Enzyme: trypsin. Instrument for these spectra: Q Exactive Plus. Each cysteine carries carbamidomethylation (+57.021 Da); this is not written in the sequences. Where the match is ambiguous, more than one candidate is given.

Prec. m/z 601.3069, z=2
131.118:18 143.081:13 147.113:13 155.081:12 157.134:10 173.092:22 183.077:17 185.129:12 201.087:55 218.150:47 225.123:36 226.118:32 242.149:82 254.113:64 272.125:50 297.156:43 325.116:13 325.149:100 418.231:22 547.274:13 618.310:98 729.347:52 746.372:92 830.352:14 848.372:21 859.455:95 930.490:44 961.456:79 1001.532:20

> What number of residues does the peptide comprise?
The peptide has 12 residues.

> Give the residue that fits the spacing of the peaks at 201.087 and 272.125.
A gap of 71.038 fits alanine (A), residue mass 71.037.

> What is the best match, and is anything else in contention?
  EAAALQAEAEAK (99%)

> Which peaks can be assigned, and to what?
b4-H2O = 325.149, y6 = 618.310, y8 = 859.455, y7 = 746.372, LQ internal = 242.149, b3-H2O = 254.113, b2 = 201.087, y7-NH3 = 729.347, b3 = 272.125, y2 = 218.150, y9 = 930.490, a2 = 173.092, y4 = 418.231, y10 = 1001.532, b2-H2O = 183.077, y1 = 147.113, AA internal = 143.081, y5 = 547.274, AL internal = 185.129, AL-CO internal = 157.134

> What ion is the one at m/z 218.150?
m/z 218.150 is labelled y2, which refers to the last 2 residues (AK), charge 1+.

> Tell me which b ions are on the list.
b2 and b3.

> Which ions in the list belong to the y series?
y1, y2, y4, y5, y6, y7, y8, y9 and y10.

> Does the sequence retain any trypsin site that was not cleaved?
No site was missed.